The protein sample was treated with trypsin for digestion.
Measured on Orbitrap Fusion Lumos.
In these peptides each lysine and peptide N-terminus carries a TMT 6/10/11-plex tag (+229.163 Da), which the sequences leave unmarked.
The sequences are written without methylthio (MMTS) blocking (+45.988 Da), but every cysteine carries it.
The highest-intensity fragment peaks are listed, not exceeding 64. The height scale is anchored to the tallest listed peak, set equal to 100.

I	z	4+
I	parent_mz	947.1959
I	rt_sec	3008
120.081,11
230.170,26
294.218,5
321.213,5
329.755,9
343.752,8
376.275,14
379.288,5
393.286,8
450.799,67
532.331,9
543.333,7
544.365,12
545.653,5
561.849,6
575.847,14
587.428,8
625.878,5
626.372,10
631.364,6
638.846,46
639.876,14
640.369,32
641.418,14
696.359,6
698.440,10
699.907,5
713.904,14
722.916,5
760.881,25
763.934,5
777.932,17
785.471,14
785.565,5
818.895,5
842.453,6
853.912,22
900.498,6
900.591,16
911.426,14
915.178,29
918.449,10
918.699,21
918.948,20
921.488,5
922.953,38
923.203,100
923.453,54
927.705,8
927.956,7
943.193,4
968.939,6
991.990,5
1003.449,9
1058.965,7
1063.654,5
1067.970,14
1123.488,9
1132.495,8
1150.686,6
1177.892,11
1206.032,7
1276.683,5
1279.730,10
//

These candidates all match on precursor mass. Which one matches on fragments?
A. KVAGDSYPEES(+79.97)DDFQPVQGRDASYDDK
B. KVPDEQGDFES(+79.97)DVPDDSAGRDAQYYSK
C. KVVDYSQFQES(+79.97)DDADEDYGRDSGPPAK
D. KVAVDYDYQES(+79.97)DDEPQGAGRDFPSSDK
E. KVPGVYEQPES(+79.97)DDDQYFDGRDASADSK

Answer: C (KVVDYSQFQES(+79.97)DDADEDYGRDSGPPAK). Match counts for b and y ions: 5 for A, 5 for B, 26 for C, 7 for D and 5 for E.

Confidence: secure, 99%
Annotation:
120.08 → imm. F
230.17 → intact tag
294.22 → b1(2+)
321.21 → y4(2+)
343.75 → b2(2+)
376.28 → y1
393.29 → b3(2+)
450.80 → b4(2+)
532.33 → b5(2+)
544.37 → y3
575.85 → b6(2+)
587.43 → b1
631.36 → b7-NH3(2+)
638.85 → y10(2+)
639.88 → b7(2+)
641.42 → y4
696.36 → y11(2+)
698.44 → y5
760.88 → y12(2+)
785.47 → y6
785.57 → b3
853.91 → y14(2+)
900.50 → y7
900.59 → b4
911.43 → y15(2+)
968.94 → y16(2+)
1003.45 → y17-H3PO4(2+)
1063.65 → b5
1067.97 → y18-H3PO4(2+)
1150.69 → b6
1276.68 → y10